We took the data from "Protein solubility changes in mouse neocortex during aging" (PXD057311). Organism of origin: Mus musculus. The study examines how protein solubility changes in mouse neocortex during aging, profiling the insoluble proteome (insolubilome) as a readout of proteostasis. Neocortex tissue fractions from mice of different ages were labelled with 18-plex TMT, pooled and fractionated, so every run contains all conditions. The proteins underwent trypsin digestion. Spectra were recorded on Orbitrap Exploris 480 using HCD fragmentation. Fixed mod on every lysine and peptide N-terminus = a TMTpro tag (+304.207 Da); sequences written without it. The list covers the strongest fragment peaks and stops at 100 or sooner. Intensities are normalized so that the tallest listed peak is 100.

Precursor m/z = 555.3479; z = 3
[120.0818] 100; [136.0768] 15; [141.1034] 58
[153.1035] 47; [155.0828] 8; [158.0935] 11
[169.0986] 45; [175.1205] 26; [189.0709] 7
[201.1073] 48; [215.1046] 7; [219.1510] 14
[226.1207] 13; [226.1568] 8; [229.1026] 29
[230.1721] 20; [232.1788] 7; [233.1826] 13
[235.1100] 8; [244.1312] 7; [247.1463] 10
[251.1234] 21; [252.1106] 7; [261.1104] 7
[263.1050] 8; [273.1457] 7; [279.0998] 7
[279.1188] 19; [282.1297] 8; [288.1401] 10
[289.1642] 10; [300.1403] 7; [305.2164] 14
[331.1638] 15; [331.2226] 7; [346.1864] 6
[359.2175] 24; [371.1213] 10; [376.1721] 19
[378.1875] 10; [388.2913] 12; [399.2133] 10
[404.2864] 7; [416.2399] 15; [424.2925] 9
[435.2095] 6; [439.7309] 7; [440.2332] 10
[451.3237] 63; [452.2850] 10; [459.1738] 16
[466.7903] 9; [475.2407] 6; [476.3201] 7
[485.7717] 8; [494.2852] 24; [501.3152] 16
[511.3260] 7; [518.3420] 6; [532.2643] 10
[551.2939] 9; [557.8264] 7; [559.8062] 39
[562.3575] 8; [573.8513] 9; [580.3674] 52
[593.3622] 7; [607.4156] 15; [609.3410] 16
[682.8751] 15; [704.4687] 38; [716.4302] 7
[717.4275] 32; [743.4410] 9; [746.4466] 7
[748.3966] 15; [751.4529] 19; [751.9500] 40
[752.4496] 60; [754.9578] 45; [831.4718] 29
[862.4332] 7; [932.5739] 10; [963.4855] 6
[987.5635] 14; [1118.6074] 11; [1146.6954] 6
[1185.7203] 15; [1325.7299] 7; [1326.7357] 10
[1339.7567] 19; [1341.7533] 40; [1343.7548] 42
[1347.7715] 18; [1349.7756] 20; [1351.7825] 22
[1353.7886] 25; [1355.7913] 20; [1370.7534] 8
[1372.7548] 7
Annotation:
120.0818  imm F
451.3237  y1
704.4687  y4
501.3152  b2-NH3
607.4156  y3
305.2164  whole tag
573.8513  y8++
557.8264  b8++
1146.6954  y8
518.3420  b2
Assignment: GRPPTFPGVK
Probability correct: 90%
Lower-ranked matches: none found
Modified residues: only the fixed ones
Mass error: +9.1 ppm
Cleavages seen: 5 of 9
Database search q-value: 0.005
Taxon: Mus musculus